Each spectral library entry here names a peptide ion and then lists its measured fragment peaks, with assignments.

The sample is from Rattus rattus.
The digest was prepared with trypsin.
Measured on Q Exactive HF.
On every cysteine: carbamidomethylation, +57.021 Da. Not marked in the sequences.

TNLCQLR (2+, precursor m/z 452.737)
67.661=21.0;
70.066=37.7;
72.081=13.5;
74.061=100.0 "a1";
84.045=30.3 "Q-NH3 immonium";
84.081=19.9;
86.097=76.5 "L/I immonium";
87.056=11.6 "N immonium";
88.040=12.9;
101.071=13.5 "Q immonium";
109.749=4.1;
110.071=8.5;
112.087=8.9 "R-NH3 immonium";
113.035=11.2;
120.081=4.6;
129.066=30.2;
129.102=26.0;
133.043=11.1 "C(cam) immonium";
135.068=4.0;
136.076=5.4;
144.076=3.9;
158.092=9.4 "y1-NH3";
171.076=16.8;
175.119=48.2 "y1";
178.064=6.1;
181.060=6.4;
183.113=4.8;
188.103=6.2 "a2";
199.071=8.6 "b2-NH3";
200.139=12.9;
215.858=4.3;
216.097=42.9 "b2";
224.138=4.0;
226.118=5.4;
234.116=4.1;
236.090=4.1;
256.889=10.5;
266.149=6.3;
274.120=5.1 "LC internal";
274.899=23.8;
284.160=11.3;
286.151=5.7;
288.202=14.6 "y2";
289.096=12.5 "CQ internal";
312.156=5.2 "b3-NH3";
329.182=11.5 "b3";
370.256=4.3;
384.171=4.3;
398.251=5.9 "y3-H2O";
399.234=16.6 "y3-NH3";
402.181=7.0 "LCQ internal";
416.262=35.4 "y3";
422.233=4.3;
559.267=9.7 "y4-NH3";
576.292=55.0 "y4";
589.315=5.7;
590.399=4.2;
689.374=43.2 "y5";
699.357=10.6;
718.616=4.5;
786.388=13.1 "y6-NH3";
803.418=7.2 "y6";
814.389=5.3;
906.270=4.2
Confidence in the match: 99%